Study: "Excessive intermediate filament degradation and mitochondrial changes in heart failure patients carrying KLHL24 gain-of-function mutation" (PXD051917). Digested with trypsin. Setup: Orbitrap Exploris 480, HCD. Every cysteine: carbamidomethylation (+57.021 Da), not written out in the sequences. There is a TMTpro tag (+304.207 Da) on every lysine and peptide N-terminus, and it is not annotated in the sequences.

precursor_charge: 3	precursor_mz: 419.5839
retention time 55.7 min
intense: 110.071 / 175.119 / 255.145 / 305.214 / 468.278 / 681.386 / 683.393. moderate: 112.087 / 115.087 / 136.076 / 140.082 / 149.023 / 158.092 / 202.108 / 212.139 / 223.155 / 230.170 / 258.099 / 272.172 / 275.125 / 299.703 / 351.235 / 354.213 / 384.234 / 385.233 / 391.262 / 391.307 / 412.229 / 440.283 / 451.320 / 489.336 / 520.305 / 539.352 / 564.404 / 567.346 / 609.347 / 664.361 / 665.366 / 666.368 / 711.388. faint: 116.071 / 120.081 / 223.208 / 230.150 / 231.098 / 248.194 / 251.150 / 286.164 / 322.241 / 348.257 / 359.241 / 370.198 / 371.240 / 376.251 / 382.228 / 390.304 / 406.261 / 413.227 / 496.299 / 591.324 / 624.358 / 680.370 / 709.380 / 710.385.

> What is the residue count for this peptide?
It contains 8 residues.

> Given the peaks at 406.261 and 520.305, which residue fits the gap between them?
The residue mass of asparagine (N) is 114.043, which matches the gap of 114.044.

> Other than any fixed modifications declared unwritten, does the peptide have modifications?
No, none.

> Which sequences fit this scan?
TNLQHAIR
Estimated probability: 0.98

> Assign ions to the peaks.
immonium H 110.071; immonium R-NH3 112.087; y1-NH3 158.092; y1 175.119; cleaved tag 305.214; y3 359.241; b1 406.261; y4 496.299; b2 520.305; y5 624.358

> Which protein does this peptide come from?
Isoform 2 of Cohesin subunit SA-2 (STAG2, Q8N3U4-2), residues 1187 to 1194.

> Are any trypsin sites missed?
No missed sites.

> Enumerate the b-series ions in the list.
b1 and b2.

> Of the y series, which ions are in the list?
y1, y3, y4 and y5.